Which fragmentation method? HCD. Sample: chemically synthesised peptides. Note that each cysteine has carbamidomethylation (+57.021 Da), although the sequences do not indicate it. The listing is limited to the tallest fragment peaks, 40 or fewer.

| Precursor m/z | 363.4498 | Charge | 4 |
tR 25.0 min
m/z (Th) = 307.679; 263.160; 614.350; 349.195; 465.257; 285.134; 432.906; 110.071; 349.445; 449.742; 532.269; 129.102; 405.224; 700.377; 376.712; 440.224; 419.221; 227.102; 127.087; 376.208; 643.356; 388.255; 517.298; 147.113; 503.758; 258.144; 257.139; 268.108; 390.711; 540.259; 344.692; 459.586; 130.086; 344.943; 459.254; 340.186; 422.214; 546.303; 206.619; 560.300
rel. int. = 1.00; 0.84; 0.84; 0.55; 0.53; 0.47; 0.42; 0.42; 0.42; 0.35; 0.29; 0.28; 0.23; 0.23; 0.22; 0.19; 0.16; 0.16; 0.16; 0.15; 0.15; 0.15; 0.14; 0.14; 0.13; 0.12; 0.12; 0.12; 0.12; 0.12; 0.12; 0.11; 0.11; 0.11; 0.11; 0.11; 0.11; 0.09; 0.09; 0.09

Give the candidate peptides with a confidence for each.
GPREIFHPEIQK
Confidence: 99%

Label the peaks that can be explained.
147.11 [y1], 388.26 [y3], 517.30 [y4], 614.35 [y5], 307.68 [y5++], 376.21 [y6++], 449.74 [y7++], 432.91 [y10+++], 465.26 [y11+++], 349.20 [y11++++], 440.22 [b4], 700.38 [b6], 419.22 [b7++], 532.27 [b9++], 129.10 [y1-H2O], 130.09 [y1-NH3], 258.14 [y2-NH3], 422.21 [b4-H2O], 127.09 [a2], 227.10 [internal PE], 257.14 [internal FH-CO], 285.13 [internal FH], 340.19 [internal PEI], 546.30 [internal REIF], 643.36 [internal PREIF], 110.07 [imm(H)], 349.45 [y11++++ iso1]